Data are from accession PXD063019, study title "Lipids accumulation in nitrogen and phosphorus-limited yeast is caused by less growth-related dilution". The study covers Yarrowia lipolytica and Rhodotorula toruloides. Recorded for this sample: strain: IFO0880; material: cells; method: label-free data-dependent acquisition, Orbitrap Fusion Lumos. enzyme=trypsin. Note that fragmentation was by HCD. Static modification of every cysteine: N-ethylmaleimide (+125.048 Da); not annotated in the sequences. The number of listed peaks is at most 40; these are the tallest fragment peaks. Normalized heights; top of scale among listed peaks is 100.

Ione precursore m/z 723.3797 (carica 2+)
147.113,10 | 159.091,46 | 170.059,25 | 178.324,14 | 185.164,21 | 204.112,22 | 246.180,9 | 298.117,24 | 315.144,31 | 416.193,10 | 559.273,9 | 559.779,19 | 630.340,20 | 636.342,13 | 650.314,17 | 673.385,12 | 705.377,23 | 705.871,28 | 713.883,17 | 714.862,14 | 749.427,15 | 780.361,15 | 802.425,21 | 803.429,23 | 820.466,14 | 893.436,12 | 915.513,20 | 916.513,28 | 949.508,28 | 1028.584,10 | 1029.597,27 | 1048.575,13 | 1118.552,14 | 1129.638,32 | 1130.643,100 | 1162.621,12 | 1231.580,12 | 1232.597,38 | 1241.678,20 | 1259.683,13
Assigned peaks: 636.342 -> y6, 749.427 -> y7, 820.466 -> y8, 949.508 -> y9, 1048.575 -> y10, 1162.621 -> y11, 1259.683 -> y12, 630.340 -> y12(2+), 714.862 -> precursor-NH3(2+), 159.091 -> imm W
Likeliest peptide: WPNVEALYGGALR
ID confidence: secure, 99%
PTMs: none
Molecular formula: C67H100N18O18
Share of listed intensity explained: 22%
Backbone bonds with an ion: 7 of 12
Taxon: Rhodotorula toruloides
Order not shown by the fragments: Y8-R13
Further peaks fit a co-eluting peptide: WQTLIEAQLDVK (2+, m/z 722.40): 147.113 -> y1, 246.180 -> y2, 315.144 -> b2, 416.193 -> b3, 673.385 -> y6, 802.425 -> y7, 915.513 -> y8, 1129.638 -> y10